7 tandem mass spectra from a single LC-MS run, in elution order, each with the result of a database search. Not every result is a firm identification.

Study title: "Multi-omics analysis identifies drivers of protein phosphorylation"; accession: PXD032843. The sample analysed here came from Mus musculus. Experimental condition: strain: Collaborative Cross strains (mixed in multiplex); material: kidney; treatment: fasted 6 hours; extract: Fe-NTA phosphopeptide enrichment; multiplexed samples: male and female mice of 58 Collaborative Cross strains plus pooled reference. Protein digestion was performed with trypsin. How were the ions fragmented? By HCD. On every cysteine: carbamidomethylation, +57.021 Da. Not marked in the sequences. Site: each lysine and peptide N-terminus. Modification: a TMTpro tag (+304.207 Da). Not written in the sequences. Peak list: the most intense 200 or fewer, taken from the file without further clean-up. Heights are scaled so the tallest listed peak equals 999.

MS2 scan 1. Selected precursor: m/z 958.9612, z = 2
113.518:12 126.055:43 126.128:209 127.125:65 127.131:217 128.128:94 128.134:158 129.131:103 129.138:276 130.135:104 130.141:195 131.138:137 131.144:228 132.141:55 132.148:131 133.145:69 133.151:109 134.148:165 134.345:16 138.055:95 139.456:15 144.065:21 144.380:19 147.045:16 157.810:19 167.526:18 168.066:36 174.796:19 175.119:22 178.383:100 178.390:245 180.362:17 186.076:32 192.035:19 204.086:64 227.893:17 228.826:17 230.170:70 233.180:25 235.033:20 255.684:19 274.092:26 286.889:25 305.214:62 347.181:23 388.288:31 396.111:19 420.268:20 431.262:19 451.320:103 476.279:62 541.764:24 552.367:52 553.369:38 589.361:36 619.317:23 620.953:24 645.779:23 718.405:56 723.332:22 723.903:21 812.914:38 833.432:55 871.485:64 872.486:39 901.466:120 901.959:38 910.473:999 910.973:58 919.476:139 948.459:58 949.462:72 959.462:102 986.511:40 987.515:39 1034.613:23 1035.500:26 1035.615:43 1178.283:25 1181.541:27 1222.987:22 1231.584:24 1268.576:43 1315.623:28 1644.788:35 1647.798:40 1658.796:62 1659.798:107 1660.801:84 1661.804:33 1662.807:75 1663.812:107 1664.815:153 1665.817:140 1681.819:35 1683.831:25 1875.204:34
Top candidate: GNLEDDSYS[Phospho]TK
Chance of being right: 0.80
Alternative assignments: GNLEDDS[Phospho]YSTK (0.10)
The site of the modification is ambiguous.
Protein match: STEAP1 protein (Steap1, Q9CWR7)
Organism: Mus musculus
Measured neutral mass: 1915.908 Da
Labelled peaks, assuming the first:
126.13: reporter
127.13: reporter
127.13: reporter
128.13: reporter
128.13: reporter
129.13: reporter
129.14: reporter
130.14: reporter
130.14: reporter
131.14: reporter
131.14: reporter
132.14: reporter
132.15: reporter
133.15: reporter
133.15: reporter
134.15: reporter
305.21: cleaved tag
451.32: y1+
476.28: b2+
552.37: y2+
553.37: y2+ M+1
589.36: b3+
718.41: b4+
833.43: b5+
871.49: y5-H3PO4+
872.49: y5-H3PO4+ M+1
948.46: b6+
986.51: y6-H3PO4+
987.52: y6-H3PO4+ M+1
1035.50: b7+

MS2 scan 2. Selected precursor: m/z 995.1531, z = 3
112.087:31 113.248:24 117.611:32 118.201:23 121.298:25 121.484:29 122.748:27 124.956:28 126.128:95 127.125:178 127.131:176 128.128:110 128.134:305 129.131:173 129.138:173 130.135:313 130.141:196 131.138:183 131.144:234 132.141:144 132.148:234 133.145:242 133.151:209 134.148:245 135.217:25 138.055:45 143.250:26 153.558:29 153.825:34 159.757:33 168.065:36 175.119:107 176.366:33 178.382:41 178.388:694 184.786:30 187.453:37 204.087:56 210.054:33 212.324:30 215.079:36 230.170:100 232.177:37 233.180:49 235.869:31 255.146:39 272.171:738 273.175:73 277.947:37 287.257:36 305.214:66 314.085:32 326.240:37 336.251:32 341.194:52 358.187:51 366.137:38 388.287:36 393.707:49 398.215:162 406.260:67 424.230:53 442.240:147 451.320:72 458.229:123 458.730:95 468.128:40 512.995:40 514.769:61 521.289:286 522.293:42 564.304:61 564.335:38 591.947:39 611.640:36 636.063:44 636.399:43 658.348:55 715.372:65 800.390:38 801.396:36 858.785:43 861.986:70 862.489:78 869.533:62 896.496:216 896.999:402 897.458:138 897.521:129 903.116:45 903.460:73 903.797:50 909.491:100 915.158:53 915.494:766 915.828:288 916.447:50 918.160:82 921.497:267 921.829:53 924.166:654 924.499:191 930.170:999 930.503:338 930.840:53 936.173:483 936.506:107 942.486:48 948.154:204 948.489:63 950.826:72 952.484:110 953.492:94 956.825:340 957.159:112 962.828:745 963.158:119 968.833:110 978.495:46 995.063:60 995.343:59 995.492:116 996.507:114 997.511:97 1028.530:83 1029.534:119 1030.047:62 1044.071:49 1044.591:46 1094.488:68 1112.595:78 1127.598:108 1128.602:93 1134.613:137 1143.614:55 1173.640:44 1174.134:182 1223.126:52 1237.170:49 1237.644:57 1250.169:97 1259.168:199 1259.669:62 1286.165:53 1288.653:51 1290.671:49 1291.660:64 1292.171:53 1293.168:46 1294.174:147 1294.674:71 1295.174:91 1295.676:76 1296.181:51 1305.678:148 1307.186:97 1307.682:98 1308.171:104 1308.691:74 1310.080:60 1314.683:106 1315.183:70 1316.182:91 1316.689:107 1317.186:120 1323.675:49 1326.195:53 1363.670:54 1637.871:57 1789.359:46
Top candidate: TDHGAEIVYKS[Phospho]PVVSGDTS[Phospho]PR
Chance of being right: 0.98
Alternative assignments: n/a
Chemical formula: C111[13C]14H203N29[15N]4O46P2
Theoretical neutral mass: 2982.4386 Da
Protein match: Microtubule-associated protein tau (Mapt, P10637)
Organism: Mus musculus
Measured neutral mass: 2982.437 Da
Labelled peaks:
112.09: imm(R-NH3)
126.13: reporter
127.13: reporter
127.13: reporter
128.13: reporter
128.13: reporter
129.13: reporter
129.14: reporter
130.14: reporter
130.14: reporter
131.14: reporter
131.14: reporter
132.14: reporter
132.15: reporter
133.15: reporter
133.15: reporter
134.15: reporter
175.12: y1+
255.15: y2-NH3+
272.17: y2+
273.18: y2+ M+1
305.21: cleaved tag
341.19: y3-H3PO4+
358.19: b4++
393.71: b5++
406.26: b1+
442.24: y4-H3PO4+
458.23: b6++
458.73: b6++ M+1
514.77: b7++
521.29: b2+
522.29: b2+ M+1
564.30: b8++
658.35: b3+
715.37: b4+
800.39: y8-H3PO4+
801.40: y8-H3PO4+ M+1
861.99: b10++
862.49: b10++ M+1
896.50: b11-H3PO4++
897.00: b11-H3PO4++ M+1
1028.53: b7+
1094.49: y10+
1127.60: b8+
1128.60: b8+ M+1
1173.64: b17-H3PO4++
1290.67: b9+
1291.66: b9+ M+1

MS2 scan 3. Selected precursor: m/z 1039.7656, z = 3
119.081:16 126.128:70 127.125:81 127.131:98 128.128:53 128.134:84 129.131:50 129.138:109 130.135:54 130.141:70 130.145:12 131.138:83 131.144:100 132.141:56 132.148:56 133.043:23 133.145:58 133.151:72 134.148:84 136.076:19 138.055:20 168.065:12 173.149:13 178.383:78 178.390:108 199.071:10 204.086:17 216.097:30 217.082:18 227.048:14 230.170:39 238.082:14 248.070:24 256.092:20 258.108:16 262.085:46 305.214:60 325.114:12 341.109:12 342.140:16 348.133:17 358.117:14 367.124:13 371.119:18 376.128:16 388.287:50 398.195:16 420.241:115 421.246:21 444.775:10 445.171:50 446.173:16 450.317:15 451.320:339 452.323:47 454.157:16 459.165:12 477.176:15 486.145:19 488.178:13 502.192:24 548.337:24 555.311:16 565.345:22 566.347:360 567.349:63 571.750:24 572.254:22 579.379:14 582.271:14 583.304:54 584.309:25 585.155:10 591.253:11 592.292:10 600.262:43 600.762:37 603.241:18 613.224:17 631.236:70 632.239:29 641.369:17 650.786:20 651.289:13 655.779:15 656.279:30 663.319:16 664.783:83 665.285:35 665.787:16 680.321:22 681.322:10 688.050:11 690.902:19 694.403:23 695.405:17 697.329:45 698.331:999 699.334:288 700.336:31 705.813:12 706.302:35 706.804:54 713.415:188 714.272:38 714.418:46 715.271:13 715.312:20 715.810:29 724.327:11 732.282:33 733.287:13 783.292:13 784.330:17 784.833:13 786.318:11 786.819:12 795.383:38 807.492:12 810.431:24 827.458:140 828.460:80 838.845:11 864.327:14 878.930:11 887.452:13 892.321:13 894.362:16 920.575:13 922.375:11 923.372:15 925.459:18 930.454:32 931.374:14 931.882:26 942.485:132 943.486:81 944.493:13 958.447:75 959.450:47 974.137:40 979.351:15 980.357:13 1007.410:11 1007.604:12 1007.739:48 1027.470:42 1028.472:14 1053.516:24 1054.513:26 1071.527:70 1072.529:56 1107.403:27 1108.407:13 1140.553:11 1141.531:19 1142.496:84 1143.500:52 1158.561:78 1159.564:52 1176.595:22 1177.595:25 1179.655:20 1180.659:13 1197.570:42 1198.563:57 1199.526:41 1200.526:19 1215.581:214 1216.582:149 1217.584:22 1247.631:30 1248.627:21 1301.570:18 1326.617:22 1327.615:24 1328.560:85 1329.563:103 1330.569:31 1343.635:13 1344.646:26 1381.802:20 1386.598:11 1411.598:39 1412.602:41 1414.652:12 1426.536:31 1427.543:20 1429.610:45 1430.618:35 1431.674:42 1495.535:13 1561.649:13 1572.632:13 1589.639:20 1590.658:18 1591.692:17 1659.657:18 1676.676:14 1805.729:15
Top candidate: DYDPYS[Phospho]DGETCSQGSEDNFDK
Chance of being right: 0.99
Alternative assignments: n/a
Chemical formula: C115[13C]14H188N27[15N]4O54PS
Theoretical neutral mass: 3116.2727 Da
Protein match: Zinc finger CCCH domain-containing protein 8 (Zc3h8, Q9JJ48)
Organism: Mus musculus
Measured neutral mass: 3116.275 Da
Labelled peaks:
126.13: reporter
127.13: reporter
127.13: reporter
128.13: reporter
128.13: reporter
129.13: reporter
129.14: reporter
130.14: reporter
130.14: reporter
130.15: reporter
131.14: reporter
131.14: reporter
132.14: reporter
132.15: reporter
133.04: imm(C(cam))
133.15: reporter
133.15: reporter
134.15: reporter
136.08: imm(Y)
199.07: internal SE-H2O
216.10: internal SQ
217.08: internal SE
248.07: internal CS
262.09: internal TC
305.21: cleaved tag
358.12: internal CSQ-H2O
376.13: internal CSQ
420.24: b1+
421.25: b1+ M+1
451.32: y1+
452.32: y1+ M+1
477.18: internal TCSQ
548.34: y2-H2O+
555.31: a2+
566.35: y2+
567.35: y2+ M+1
583.30: b2+
584.31: b2+ M+1
663.32: y9-H2O++
680.32: b3-H2O+
681.32: b3-H2O+ M+1
695.41: y3-H2O+
698.33: b3+
699.33: b3+ M+1
700.34: b3+ M+2
713.42: y3+
714.42: y3+ M+1
795.38: b4+
810.43: y4-NH3+
827.46: y4+
828.46: y4+ M+1
925.46: y5-NH3+
930.45: a5+
942.49: y5+
943.49: y5+ M+1
944.49: y5+ M+2
958.45: b5+
959.45: b5+ M+1
1027.47: b6-H3PO4+
1028.47: b6-H3PO4+ M+1
1053.52: y6-H2O+
1054.51: y6-H2O+ M+1
1071.53: y6+
1072.53: y6+ M+1
1140.55: y7-H2O+
1141.53: y7-NH3+
1142.50: b7-H3PO4+
1143.50: b7-H3PO4+ M+1
1158.56: y7+
1159.56: y7+ M+1
1197.57: y8-H2O+
1198.56: y8-NH3+
1199.53: b8-H3PO4+
1200.53: b8-H3PO4+ M+1
1215.58: y8+
1216.58: y8+ M+1
1217.58: y8+ M+2
1326.62: y9-NH3+
1327.62: y9-NH3+ M+1
1328.56: b9-H3PO4+
1329.56: b9-H3PO4+ M+1
1330.57: b9-H3PO4+ M+2
1343.64: y9+
1426.54: b9+
1427.54: b9+ M+1
1429.61: b10-H3PO4+
1430.62: b10-H3PO4+ M+1
1589.64: b11-H3PO4+
1590.66: b11-H3PO4+ M+1
1676.68: b12-H3PO4+

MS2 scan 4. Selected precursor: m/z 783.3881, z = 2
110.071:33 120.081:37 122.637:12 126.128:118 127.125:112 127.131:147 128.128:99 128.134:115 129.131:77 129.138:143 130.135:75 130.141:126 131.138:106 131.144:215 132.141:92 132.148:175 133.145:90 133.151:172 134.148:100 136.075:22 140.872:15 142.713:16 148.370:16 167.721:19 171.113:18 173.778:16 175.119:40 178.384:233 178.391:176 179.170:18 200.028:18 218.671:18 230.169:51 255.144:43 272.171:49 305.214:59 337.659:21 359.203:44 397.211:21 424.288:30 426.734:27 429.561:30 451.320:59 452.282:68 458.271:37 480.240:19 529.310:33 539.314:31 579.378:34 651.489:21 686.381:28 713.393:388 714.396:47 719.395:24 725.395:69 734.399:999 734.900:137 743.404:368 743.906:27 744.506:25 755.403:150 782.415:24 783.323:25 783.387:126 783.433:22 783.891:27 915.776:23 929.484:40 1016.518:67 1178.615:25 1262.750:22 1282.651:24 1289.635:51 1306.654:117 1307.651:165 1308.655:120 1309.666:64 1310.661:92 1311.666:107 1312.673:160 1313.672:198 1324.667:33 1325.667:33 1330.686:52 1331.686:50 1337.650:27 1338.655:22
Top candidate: FSFS[Phospho]PSAVSPR
Chance of being right: 0.99
Alternative assignments: n/a
Chemical formula: C62[13C]7H106N15[15N]2O22P
Theoretical neutral mass: 1564.7611 Da
Protein match: Pleckstrin homology domain-containing family G member 3 (Plekhg3, Q4VAC9)
Organism: Mus musculus
Measured neutral mass: 1564.762 Da
Labelled peaks:
120.08: imm(F)
126.13: reporter
127.13: reporter
127.13: reporter
128.13: reporter
128.13: reporter
129.13: reporter
129.14: reporter
130.14: reporter
130.14: reporter
131.14: reporter
131.14: reporter
132.14: reporter
132.15: reporter
133.15: reporter
133.15: reporter
134.15: reporter
171.11: internal AV
175.12: y1+
255.14: y2-NH3+
272.17: y2+
305.21: cleaved tag
359.20: y3+
424.29: a1+
452.28: b1+
458.27: y4+
529.31: y5+
539.31: b2+
686.38: b3+
713.39: y7+
714.40: y7+ M+1
734.40: p-H3PO4++
734.90: p-H3PO4++ M+1
755.40: b4-H3PO4+
783.39: p++
783.89: p++ M+1
929.48: y9-H3PO4+
1016.52: y10-H3PO4+

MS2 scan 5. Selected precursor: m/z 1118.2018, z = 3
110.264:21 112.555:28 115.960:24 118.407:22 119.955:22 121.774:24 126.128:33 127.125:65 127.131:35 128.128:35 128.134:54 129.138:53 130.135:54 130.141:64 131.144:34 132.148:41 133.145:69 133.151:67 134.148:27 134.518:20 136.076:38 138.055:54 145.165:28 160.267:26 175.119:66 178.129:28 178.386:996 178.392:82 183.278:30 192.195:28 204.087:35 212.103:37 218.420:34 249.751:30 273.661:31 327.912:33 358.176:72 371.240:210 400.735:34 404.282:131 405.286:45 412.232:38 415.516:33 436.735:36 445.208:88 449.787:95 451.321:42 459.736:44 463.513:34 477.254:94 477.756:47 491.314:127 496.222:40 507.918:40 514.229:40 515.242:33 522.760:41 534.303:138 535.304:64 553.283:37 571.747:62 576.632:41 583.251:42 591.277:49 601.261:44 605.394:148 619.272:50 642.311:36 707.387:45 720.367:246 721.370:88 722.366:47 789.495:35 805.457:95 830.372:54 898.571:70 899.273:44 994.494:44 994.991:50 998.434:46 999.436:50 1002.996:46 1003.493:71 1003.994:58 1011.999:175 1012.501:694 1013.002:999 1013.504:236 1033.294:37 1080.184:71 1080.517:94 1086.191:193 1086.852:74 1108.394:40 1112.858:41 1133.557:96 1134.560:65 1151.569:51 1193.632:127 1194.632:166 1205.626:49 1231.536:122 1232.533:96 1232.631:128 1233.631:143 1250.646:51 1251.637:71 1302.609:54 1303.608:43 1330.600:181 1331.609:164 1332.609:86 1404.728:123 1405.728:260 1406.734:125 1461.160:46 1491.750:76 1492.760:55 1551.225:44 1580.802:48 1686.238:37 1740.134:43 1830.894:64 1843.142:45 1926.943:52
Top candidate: VSCS[Phospho]PTSGAVPPYSSSPNPYQTAVYPVR
Chance of being right: 0.90
Alternative assignments: n/a
Chemical formula: C139[13C]7H224N35[15N]2O49PS
Theoretical neutral mass: 3351.5807 Da
Protein match: Myelin-associated neurite-outgrowth inhibitor (Fam168b, Q80XQ8)
Organism: Mus musculus
Measured neutral mass: 3351.584 Da
Labelled peaks:
126.13: reporter
127.13: reporter
127.13: reporter
128.13: reporter
128.13: reporter
129.14: reporter
130.14: reporter
130.14: reporter
131.14: reporter
132.15: reporter
133.15: reporter
133.15: reporter
134.15: reporter
136.08: imm(Y)
175.12: y1+
358.18: internal PPY
371.24: y3+
404.28: b1+
405.29: b1+ M+1
445.21: internal PPYS
491.31: b2+
534.30: y4+
535.30: y4+ M+1
619.27: internal PPYSSS
720.37: b4-H3PO4+
721.37: b4-H3PO4+ M+1
722.37: b4-H3PO4+ M+2
805.46: y7+
998.43: b6-H2O+
999.44: b6-H2O+ M+1
1003.00: y18-H2O++
1003.49: y18-NH3++
1003.99: y18-NH3++ M+1
1012.00: y18++
1133.56: b9-H3PO4+
1134.56: b9-H3PO4+ M+1
1193.63: y10+
1194.63: y10+ M+1
1231.54: b9+
1232.53: b9+ M+1
1232.63: b10-H3PO4+
1233.63: b10-H3PO4+ M+1
1302.61: a10+
1303.61: a10+ M+1
1330.60: b10+
1331.61: b10+ M+1
1332.61: b10+ M+2
1404.73: y12+
1491.75: y13+
1492.76: y13+ M+1

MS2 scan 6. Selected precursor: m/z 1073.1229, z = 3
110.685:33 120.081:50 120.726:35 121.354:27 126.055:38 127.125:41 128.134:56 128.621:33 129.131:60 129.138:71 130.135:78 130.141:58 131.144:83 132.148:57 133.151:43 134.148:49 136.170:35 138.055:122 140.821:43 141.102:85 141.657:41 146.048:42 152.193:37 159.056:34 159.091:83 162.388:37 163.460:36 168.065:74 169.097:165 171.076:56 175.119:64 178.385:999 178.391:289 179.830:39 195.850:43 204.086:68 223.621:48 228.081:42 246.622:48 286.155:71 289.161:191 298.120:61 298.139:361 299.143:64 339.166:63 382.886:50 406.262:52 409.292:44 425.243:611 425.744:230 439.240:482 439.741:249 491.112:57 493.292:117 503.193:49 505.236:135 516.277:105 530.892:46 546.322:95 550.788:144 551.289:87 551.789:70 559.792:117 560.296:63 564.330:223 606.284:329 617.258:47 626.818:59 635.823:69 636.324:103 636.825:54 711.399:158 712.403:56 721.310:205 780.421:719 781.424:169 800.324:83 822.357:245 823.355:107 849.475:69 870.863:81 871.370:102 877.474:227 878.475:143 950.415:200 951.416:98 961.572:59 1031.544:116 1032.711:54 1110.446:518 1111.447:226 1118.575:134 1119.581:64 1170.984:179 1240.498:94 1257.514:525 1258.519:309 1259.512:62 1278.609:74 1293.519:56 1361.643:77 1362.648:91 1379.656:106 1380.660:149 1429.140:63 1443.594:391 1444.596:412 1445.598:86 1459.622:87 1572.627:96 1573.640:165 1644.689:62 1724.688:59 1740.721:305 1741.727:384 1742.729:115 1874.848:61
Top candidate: TSAFS[Phospho]PPGSCTPAEWFCQTDTSENR
Chance of being right: 0.99
Alternative assignments: n/a
Chemical formula: C127[13C]7H199N34[15N]2O50PS2
Theoretical neutral mass: 3216.3490 Da
Protein match: A kinase anchor protein 11 (Akap11, E9Q777)
Organism: Mus musculus
Measured neutral mass: 3216.347 Da
Labelled peaks:
120.08: imm(F)
127.13: reporter
128.13: reporter
129.13: reporter
129.14: reporter
130.14: reporter
130.14: reporter
131.14: reporter
132.15: reporter
133.15: reporter
134.15: reporter
141.10: internal PA-CO
159.09: imm(W)
169.10: internal PA
175.12: y1+
289.16: y2+
298.14: internal PAE
299.14: internal PAE M+1
339.17: internal PPGS
406.26: b1+
493.29: b2+
503.19: internal PGSCT
505.24: y4+
546.32: b3-H2O+
564.33: b3+
606.28: y5+
711.40: b4+
712.40: b4+ M+1
721.31: y6+
780.42: b5-H3PO4+
781.42: b5-H3PO4+ M+1
822.36: y7+
823.36: y7+ M+1
870.86: y14++
871.37: y14++ M+1
877.47: b6-H3PO4+
878.48: b6-H3PO4+ M+1
950.42: y8+
951.42: y8+ M+1
1031.54: b8-H3PO4+
1110.45: y9+
1111.45: y9+ M+1
1118.58: b9-H3PO4+
1119.58: b9-H3PO4+ M+1
1240.50: y10-NH3+
1257.51: y10+
1258.52: y10+ M+1
1259.51: y10+ M+2
1278.61: b10-H3PO4+
1379.66: b11-H3PO4+
1380.66: b11-H3PO4+ M+1
1443.59: y11+
1444.60: y11+ M+1
1445.60: y11+ M+2
1459.62: b11-H2O+
1572.63: y12+
1573.64: y12+ M+1
1740.72: y14+
1741.73: y14+ M+1
1742.73: y14+ M+2

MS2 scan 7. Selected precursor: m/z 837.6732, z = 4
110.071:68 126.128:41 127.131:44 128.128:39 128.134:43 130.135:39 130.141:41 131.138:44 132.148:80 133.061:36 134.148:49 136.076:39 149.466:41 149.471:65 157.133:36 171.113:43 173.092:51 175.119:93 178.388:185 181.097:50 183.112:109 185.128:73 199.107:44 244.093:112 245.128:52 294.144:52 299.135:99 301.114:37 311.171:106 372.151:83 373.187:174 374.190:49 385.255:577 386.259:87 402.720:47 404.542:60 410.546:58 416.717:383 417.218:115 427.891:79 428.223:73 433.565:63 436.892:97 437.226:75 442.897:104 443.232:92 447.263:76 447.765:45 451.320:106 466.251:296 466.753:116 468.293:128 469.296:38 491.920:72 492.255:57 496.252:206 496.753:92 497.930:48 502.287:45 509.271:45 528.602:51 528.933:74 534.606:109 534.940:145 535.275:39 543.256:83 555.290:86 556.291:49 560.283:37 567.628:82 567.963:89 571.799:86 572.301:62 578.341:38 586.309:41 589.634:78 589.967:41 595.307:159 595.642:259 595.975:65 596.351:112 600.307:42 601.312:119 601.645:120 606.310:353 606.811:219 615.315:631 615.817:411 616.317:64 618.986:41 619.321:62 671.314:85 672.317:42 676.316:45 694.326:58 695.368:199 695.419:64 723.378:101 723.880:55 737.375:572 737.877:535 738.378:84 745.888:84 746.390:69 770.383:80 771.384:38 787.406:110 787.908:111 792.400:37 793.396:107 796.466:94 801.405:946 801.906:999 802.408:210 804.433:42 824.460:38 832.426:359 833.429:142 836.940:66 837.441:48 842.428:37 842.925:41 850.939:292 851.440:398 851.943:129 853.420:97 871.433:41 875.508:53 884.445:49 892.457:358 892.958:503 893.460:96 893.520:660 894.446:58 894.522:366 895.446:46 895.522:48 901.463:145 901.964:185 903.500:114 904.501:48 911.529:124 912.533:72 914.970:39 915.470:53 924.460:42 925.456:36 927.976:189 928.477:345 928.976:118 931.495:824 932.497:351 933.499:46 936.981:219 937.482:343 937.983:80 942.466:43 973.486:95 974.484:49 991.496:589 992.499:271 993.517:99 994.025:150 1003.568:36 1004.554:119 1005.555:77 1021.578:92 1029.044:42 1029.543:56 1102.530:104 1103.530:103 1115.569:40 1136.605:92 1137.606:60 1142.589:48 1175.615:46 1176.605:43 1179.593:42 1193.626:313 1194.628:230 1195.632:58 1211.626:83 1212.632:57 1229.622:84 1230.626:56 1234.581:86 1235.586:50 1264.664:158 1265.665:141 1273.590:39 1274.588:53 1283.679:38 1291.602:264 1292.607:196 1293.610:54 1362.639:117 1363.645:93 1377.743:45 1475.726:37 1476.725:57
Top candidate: FGGEHVPNSPFQVTALAGDQPTVQT[Phospho]PLR
Chance of being right: 0.99
Alternative assignments: n/a
Chemical formula: C140[13C]7H229N38[15N]2O47P
Theoretical neutral mass: 3346.6672 Da
Protein match: Filamin-A (Flna, Q8BTM8)
Organism: Mus musculus
Measured neutral mass: 3346.664 Da
Labelled peaks:
110.07: imm(H)
126.13: reporter
127.13: reporter
128.13: reporter
128.13: reporter
130.14: reporter
130.14: reporter
131.14: reporter
132.15: reporter
134.15: reporter
157.13: internal AL-CO
171.11: internal PT-CO
173.09: internal TA
175.12: y1+
181.10: internal PT-H2O
185.13: internal AL
199.11: internal PT
244.09: internal DQ
245.13: internal PF
299.14: internal PNS
301.11: internal GDQ
311.17: internal VPN
372.15: internal AGDQ
373.19: internal PFQ
374.19: internal PFQ M+1
385.26: y3+
386.26: y3+ M+1
416.72: b5++
417.22: b5++ M+1
447.26: y8-H3PO4++
447.77: y8-H3PO4++ M+1
466.25: b6++
466.75: b6++ M+1
468.29: y4-H3PO4+
469.30: y4-H3PO4+ M+1
496.25: y8++
496.75: y8++ M+1
543.26: internal PNSPF
560.28: y9++
571.80: b8++
572.30: b8++ M+1
596.35: y5-H3PO4+
606.31: b9-H2O++
606.81: b9-H2O++ M+1
615.32: b9++
615.82: b9++ M+1
616.32: b9++ M+2
671.31: internal PNSPFQ
672.32: internal PNSPFQ M+1
676.32: y5-H2O+
694.33: y5+
695.37: b4+
695.42: y6-H3PO4+
737.38: b11++
737.88: b11++ M+1
738.38: b11++ M+2
792.40: b12-H2O++
793.40: y6+
796.47: y7-H3PO4+
801.41: b12++
801.91: b12++ M+1
802.41: b12++ M+2
804.43: a5+
832.43: b5+
833.43: b5+ M+1
842.43: b13-NH3++
842.93: b13-NH3++ M+1
850.94: b13++
851.44: b13++ M+1
851.94: b13++ M+2
892.46: b14-H2O++
892.96: b14-H2O++ M+1
893.46: b14-H2O++ M+2
893.52: y8-H3PO4+
894.45: y7+
894.52: y8-H3PO4+ M+1
895.45: y7+ M+1
895.52: y8-H3PO4+ M+2
901.46: b14++
901.96: b14++ M+1
903.50: a6+
904.50: a6+ M+1
927.98: b15-H2O++
928.48: b15-H2O++ M+1
928.98: b15-H2O++ M+2
931.50: b6+
932.50: b6+ M+1
933.50: b6+ M+2
936.98: b15++
937.48: b15++ M+1
937.98: b15++ M+2
973.49: y8-H2O+
974.48: y8-H2O+ M+1
991.50: y8+
992.50: y8+ M+1
993.52: b16++
994.03: b16++ M+1
1021.58: y9-H3PO4+
1029.04: b17++
1029.54: b17++ M+1
1102.53: y9-NH3+
1103.53: y9-NH3+ M+1
1136.61: y10-H3PO4+
1137.61: y10-H3PO4+ M+1
1142.59: b8+
1193.63: y11-H3PO4+
1194.63: y11-H3PO4+ M+1
1195.63: y11-H3PO4+ M+2
1229.62: b9+
1230.63: b9+ M+1
1234.58: y10+
1235.59: y10+ M+1
1264.66: y12-H3PO4+
1265.67: y12-H3PO4+ M+1
1273.59: y11-H2O+
1274.59: y11-H2O+ M+1
1291.60: y11+
1292.61: y11+ M+1
1293.61: y11+ M+2
1362.64: y12+
1363.65: y12+ M+1
1377.74: y13-H3PO4+
1475.73: y13+
1476.73: y13+ M+1